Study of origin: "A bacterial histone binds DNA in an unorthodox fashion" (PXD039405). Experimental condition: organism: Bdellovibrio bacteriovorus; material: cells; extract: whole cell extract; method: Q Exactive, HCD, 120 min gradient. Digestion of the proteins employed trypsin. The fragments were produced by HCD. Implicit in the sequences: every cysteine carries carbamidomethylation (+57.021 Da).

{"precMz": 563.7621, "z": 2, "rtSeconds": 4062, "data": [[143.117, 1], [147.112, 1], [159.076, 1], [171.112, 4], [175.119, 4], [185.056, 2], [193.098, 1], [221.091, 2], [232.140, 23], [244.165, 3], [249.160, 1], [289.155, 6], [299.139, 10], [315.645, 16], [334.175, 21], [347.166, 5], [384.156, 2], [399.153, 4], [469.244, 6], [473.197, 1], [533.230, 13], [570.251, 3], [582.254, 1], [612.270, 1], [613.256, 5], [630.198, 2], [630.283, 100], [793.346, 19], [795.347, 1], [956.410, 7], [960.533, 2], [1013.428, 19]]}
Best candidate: IGYYPGEDGR
Chance of being right: 0.99
Other possibilities: nothing close
PTMs: none; Precursor error: +0.5 ppm; Protein's organism: Bdellovibrio bacteriovorus
Explained peaks: {"y6": 630.283, "y2": 232.140, "b3": 334.175, "y9": 1013.428, "y7": 793.346, "y6++": 315.645, "y5": 533.230, "y8": 956.410, "y3": 347.166, "y6-NH3": 613.256, "b2": 171.112, "internal-PGED": 399.153, "y1": 175.119, "internal-GYY": 384.156, "internal-GY": 221.091, "a2": 143.117, "internal-GY-CO": 193.098, "y6-H2O": 612.270}